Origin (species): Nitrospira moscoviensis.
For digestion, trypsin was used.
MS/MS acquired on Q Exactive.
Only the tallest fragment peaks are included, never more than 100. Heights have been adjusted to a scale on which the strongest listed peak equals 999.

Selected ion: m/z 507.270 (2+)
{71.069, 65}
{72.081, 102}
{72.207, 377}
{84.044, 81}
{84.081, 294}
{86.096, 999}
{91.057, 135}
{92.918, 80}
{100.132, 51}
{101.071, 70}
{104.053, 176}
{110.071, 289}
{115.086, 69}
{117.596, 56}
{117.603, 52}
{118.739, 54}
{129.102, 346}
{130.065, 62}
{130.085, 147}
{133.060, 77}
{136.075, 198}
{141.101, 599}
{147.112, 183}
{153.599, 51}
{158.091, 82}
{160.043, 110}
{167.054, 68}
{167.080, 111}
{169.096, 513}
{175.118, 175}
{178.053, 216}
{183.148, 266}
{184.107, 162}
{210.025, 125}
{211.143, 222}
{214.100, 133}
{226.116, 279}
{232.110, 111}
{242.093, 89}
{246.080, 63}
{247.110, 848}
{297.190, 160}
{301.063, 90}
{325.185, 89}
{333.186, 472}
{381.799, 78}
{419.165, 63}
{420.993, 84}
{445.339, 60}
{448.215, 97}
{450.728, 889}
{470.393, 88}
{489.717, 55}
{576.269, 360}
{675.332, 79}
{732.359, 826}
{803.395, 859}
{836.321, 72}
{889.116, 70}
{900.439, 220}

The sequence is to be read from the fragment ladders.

Precursor m/z 507.270 at 2+ works out to 1012.525 Da neutral mass.

Take water plus a proton (19.018) as the start and read the y series from the C-terminus:
y1 175.118: +156.100 = R
y3 333.186: +158.068 = perhaps A + S, or G + T (order unknown)
y4 448.215: +115.029 = D
y5 576.269: +128.054 = Q
y6 675.332: +99.063 = V
y7 732.359: +57.027 = G
y8 803.395: +71.036 = A
y9 900.439: +97.044 = P
Going from the last y ion to the whole peptide (MH+): 113.09 = L/I

The steps fix LPAGVQD<158.068>R, where a mass stands for residues that they leave open. Mass does not tell L from I, so L stands for either.

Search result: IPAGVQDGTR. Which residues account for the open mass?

158.068 = GT (calculated 158.069)
Whole peptide: calculated 1012.530 Da, measured 1012.525.

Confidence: secure
Marked peaks: imm. L/I 86.096, y9++ 450.728, y8+ 803.395, y7+ 732.359, int PA-CO 141.101, int PA 169.096, y3+ 333.186, y5+ 576.269, int PAG 226.116, a2+ 183.148, b2+ 211.143, y9+ 900.439, y1+ 175.118, imm. V 72.081, y4+ 448.215, int PAGV 325.185, y1-NH3+ 158.091, imm. Q-NH3 84.044, y6+ 675.332, imm. Q 101.071